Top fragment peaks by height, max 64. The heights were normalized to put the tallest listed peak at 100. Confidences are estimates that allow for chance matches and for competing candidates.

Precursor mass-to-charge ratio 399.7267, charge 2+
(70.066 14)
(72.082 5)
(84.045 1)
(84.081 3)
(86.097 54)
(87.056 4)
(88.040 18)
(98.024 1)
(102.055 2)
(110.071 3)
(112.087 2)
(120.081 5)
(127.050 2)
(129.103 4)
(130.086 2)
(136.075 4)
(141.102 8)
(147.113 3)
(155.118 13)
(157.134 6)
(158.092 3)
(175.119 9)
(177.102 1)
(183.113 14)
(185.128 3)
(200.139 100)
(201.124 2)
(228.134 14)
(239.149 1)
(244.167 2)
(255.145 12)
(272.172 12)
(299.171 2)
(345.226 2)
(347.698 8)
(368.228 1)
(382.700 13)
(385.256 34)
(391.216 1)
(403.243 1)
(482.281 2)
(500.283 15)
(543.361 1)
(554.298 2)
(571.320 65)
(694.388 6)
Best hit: NIADLPR
Chance of being right: 99%
Next best: n/a
Modifications: none | Molecular formula: C34H59N11O11 | Precursor mass error: -0.9 ppm | Share of listed intensity explained: 77% | Bond coverage: 5 of 6 | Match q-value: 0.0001 | Measured neutral mass: 797.439 Da
Peak assignments: 70.066: imm(P) | 86.097: imm(L/I) | 87.056: a1 | 88.040: imm(D) | 112.087: imm(R-NH3) | 157.134: IA-CO internal | 158.092: y1-NH3 | 175.119: y1 | 185.128: IA internal | 200.139: a2 | 228.134: b2 | 255.145: y2-NH3 | 272.172: y2 | 299.171: b3 | 368.228: y3-NH3 | 385.256: y3 | 391.216: precursor-NH3++ | 500.283: y4 | 554.298: y5-NH3 | 571.320: y5

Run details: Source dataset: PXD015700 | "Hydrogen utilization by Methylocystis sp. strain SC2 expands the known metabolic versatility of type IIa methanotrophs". The sample was taken from Methylocystis hydrogenophila. Recorded for this sample: strain: SC2; material: cells. The protease here was trypsin. Acquisition was done on Q Exactive.